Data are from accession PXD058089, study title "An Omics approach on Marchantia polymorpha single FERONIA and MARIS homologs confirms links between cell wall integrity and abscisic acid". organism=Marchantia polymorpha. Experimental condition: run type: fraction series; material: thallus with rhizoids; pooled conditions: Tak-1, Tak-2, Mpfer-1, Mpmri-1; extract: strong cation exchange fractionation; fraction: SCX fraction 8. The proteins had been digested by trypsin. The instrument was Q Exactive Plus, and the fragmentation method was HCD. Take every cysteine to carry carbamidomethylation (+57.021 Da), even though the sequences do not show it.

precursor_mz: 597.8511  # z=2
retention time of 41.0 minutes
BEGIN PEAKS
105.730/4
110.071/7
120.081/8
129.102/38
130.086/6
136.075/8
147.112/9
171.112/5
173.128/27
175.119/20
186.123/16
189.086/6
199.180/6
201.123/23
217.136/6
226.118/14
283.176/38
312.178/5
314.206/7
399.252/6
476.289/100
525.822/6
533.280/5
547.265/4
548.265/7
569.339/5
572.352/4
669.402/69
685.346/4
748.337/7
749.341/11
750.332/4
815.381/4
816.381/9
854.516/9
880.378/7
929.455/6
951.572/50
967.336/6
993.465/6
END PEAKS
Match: GSVPGKPGNLLR
ID confidence: secure, 99%
PTMs: none
Molecular formula: C52H91N17O15
Calculated mass: 1193.6881 Da
Error: -0.3 ppm
Intensity explained: 59%
What each peak is: 175.119 -> y1, 186.123 -> int(GK), 226.118 -> b3-H2O, 283.176 -> int(PGK), 312.178 -> b7++, 399.252 -> y7++, 476.289 -> y9++, 525.822 -> y10++, 569.339 -> y11++, 572.352 -> y5, 669.402 -> y6, 854.516 -> y8, 951.572 -> y9